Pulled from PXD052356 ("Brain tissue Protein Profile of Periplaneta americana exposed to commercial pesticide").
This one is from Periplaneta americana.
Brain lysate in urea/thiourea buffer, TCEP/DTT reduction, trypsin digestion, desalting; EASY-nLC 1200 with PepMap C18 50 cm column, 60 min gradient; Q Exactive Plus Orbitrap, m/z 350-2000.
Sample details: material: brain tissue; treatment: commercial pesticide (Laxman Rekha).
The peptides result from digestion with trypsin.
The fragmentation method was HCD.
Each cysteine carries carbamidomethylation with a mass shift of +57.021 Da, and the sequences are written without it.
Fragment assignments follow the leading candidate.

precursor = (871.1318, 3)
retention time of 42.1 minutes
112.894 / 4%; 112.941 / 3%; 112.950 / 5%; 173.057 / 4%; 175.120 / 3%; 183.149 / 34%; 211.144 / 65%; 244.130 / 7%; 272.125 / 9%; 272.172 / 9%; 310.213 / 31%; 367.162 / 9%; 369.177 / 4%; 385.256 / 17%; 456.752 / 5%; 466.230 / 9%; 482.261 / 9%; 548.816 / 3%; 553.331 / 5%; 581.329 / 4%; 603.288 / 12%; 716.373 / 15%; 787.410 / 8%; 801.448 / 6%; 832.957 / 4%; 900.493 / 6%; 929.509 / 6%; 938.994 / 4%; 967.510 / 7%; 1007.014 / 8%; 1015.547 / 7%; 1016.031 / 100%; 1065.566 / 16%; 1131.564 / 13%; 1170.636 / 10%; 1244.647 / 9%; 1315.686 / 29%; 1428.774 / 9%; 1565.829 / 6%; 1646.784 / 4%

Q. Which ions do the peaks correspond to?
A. y1 at 175.120 | y2 at 272.172 | y3 at 385.256 | y7 at 801.448 | y9 at 929.509 | y11 at 1131.564 | y12 at 1244.647 | y13 at 1315.686 | y14 at 1428.774 | y15 at 1565.829 | y16²⁺ at 832.957 | y18²⁺ at 938.994 | y19²⁺ at 967.510 | y20²⁺ at 1016.031 | y21²⁺ at 1065.566 | y23²⁺ at 1170.636 | b2 at 173.057 | b3 at 272.125 | b4 at 369.177 | b5 at 482.261 | b6 at 581.329 | y20-H2O²⁺ at 1007.014 | a3 at 244.130 | a6 at 553.331 | internal PI-CO at 183.149 | internal PI at 211.144 | internal VPI at 310.213 | internal PGPD at 367.162 | internal PGPDV at 466.230 | internal PGPDVH at 603.288

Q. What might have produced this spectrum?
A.
1) DGVPIVPGPDVHIAIDSGASTLDIPR | firm, 99%

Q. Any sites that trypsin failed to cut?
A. It has none.

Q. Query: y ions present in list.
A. y1, y2, y3, y7, y9, y11, y12, y13, y14, y15, y16, y18, y19, y20, y21 and y23.

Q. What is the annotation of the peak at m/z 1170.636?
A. The ion y23²⁺ accounts for m/z 1170.636: the last 23 residues (PIVPGPDVHIAIDSGASTLDIPR), charge 2+.